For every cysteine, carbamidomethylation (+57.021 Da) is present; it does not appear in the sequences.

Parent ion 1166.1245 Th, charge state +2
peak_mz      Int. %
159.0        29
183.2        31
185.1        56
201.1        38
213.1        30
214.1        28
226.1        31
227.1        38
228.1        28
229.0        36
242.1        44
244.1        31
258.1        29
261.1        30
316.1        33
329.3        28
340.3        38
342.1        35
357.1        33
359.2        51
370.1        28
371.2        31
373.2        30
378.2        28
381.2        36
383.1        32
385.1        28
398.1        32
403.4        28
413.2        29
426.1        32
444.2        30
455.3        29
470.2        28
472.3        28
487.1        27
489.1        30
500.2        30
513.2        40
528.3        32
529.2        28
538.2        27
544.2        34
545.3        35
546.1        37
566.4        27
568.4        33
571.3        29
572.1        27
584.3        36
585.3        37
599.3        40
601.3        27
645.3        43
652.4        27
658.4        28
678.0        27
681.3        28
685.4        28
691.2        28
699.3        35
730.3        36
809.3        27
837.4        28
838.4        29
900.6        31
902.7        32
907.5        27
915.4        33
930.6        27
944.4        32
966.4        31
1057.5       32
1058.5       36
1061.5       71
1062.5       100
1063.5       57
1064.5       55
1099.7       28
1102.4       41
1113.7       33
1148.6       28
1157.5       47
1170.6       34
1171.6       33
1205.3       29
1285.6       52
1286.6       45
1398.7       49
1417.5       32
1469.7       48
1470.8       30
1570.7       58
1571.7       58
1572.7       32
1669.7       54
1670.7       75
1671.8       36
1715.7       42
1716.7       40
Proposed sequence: QMVFGVVTAIDLLNFVAAQER[+10.0083]
How sure: high
Runners-up: none in contention
PTMs: a heavy SILAC label on R21 | Molecular formula: C99[13C]6H169N23[15N]4O30S | Intensity explained: 23% | From protein: Cystathionine beta-synthase (CBS, P35520) | Order taken from the database: Q1-V3, F4-V6, N14-V16, A18-E20
Fragment ions: y1 (185.1), b3-NH3 (342.1), b3 (359.2), b4-NH3 (489.1), y4 (513.2), b5-NH3 (546.1), y5 (584.3), b9-H2O (915.4), y8 (944.4), y9 (1057.5), y10 (1170.6), y11 (1285.6), y11 M+1 (1286.6), y12 (1398.7), y13 (1469.7), y13 M+1 (1470.8), y14 (1570.7), y14 M+1 (1571.7), y15 (1669.7)

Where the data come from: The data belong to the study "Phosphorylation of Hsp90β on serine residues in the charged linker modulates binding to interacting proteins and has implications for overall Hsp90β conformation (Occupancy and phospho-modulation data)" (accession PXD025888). Sample origin: Homo sapiens. Instrument: Orbitrap Fusion. MS2 resolution: low (0.5 m/z tolerance).